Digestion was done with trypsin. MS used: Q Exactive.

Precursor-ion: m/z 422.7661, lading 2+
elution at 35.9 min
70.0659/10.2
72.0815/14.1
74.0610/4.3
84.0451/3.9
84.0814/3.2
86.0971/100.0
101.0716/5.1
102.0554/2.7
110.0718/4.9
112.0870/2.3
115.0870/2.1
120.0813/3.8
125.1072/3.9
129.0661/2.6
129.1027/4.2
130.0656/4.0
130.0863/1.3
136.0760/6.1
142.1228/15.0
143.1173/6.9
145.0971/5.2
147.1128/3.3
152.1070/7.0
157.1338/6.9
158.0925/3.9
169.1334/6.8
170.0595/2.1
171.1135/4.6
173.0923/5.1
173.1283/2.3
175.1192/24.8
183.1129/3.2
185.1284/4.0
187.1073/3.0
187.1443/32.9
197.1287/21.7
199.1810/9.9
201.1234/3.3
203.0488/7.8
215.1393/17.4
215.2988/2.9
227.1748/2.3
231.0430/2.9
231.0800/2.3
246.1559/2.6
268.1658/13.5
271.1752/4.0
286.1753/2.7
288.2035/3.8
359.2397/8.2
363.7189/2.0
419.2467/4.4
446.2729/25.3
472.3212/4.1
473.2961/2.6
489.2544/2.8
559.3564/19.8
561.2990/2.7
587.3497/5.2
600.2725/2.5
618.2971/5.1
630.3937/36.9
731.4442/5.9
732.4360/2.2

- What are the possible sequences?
  LTALSAIR
How sure: near certain

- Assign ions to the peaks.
  immonium T 74.0610
immonium L/I 86.0971
immonium R-NH3 112.0870
int. TA-CO 145.0971
int. AL-CO 157.1338
y1-NH3 158.0925
int. TA 173.0923
int. LS-CO 173.1283
y1 175.1192
int. LS-H2O 183.1129
int. AL 185.1284
a2 187.1443
b2-H2O 197.1287
int. LS 201.1234
b2 215.1393
b3-H2O 268.1658
y2-NH3 271.1752
b3 286.1753
y2 288.2035
y3 359.2397
y4 446.2729
y5 559.3564
y6 630.3937
y7 731.4442

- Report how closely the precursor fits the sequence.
  Computed m/z 422.7662, giving -0.2 ppm error.

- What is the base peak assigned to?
  m/z 86.0971 is identified as immonium L/I, representing the immonium ion of leucine or isoleucine.

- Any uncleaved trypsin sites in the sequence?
  Missed cleavages: none.